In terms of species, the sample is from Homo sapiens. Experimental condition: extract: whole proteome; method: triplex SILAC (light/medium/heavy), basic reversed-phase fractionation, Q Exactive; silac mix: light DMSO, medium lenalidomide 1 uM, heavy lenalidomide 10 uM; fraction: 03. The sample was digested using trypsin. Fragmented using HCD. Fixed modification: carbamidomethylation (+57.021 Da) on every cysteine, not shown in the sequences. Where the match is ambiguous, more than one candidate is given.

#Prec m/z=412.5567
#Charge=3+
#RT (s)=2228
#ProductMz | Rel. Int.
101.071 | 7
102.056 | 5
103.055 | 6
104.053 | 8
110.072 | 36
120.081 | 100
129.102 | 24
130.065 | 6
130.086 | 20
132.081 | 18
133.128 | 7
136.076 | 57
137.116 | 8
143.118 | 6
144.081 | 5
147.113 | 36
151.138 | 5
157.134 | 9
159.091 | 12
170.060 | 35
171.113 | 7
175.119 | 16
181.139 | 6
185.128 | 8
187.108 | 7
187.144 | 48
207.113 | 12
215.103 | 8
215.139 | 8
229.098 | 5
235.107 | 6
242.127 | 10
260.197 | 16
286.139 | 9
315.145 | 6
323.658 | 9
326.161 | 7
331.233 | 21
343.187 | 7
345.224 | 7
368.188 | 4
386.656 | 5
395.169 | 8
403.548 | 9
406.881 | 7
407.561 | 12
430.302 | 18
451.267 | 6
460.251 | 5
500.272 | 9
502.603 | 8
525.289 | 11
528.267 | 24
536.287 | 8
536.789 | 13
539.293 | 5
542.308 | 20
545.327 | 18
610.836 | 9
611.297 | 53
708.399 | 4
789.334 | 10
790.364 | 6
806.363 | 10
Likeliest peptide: WRGQYDVAIK (confidence 0.99)
Modifications: none
Elemental formula: C57H86N16O15
Calculated mass: 1234.6459 Da
Share of listed intensity explained: 37%
Bond coverage: 8 of 9
Source protein: Tyrosine-protein kinase BTK (BTK, Q06187)
Organism: Homo sapiens
Neutral mass: 1234.648 Da
Order not fixed by the main ion series: G3-Q4
Fragment ions: 101.071 -> Imm-Q; 129.102 -> y1-H2O; 130.086 -> y1-NH3; 136.076 -> Imm-Y; 147.113 -> y1; 159.091 -> Imm-W; 260.197 -> y2; 286.139 -> internal DVA; 326.161 -> b2-NH3; 331.233 -> y3; 343.187 -> b2; 395.169 -> b6-NH3^2+; 406.881 -> parent-NH3^3+; 430.302 -> y4; 500.272 -> a4; 525.289 -> y9^2+; 528.267 -> b4; 545.327 -> y5; 708.399 -> y6; 789.334 -> b6-NH3; 806.363 -> b6